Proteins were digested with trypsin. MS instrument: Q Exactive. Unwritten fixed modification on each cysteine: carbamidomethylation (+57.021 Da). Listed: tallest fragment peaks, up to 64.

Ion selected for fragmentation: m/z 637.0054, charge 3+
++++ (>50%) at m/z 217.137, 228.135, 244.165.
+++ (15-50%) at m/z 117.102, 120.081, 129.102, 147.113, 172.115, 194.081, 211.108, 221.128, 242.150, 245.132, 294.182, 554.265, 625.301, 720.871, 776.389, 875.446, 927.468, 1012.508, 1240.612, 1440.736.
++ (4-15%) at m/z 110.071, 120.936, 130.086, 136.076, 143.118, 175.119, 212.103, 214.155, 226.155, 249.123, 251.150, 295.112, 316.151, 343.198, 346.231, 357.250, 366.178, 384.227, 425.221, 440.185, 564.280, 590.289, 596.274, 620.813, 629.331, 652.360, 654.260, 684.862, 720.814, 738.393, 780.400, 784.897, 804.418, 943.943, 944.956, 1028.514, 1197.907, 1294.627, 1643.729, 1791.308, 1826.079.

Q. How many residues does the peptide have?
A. The peptide has 16 residues.

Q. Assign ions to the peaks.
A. 147.11 y1 +K, 294.18 y2 +F, 425.22 y3 +M, 554.27 y4 +E, 625.30 y5 +A, 738.39 y6 +L, 875.45 y7 +H, 1012.51 y8 +H, 1240.61 y10 +DI, 620.81 y10(2+), 1440.74 y12 +TV, 720.87 y12(2+), 784.90 y13(2+) +Q, 228.14 b2 +VQ, 129.10 y1-H2O, 130.09 y1-NH3, 776.39 y13-NH3(2+), 211.11 b2-NH3, 652.36 b6-NH3, 214.16 internal-QI-CO, 242.15 internal-QI, 251.15 internal-IH, 316.15 internal-TVD, 343.20 internal-IQT, 366.18 internal-DIH, 110.07 Imm-H, 120.08 Imm-F

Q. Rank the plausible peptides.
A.
- VQIQTVDIHHLAEMFK [99%]
Probably mixed in: MLTFEYMIPK, charge 2, m/z 636.82; its peaks: 244.17 y2, 245.13 b2, 357.25 y3, 780.40 y6, 927.47 y7, 1028.51 y8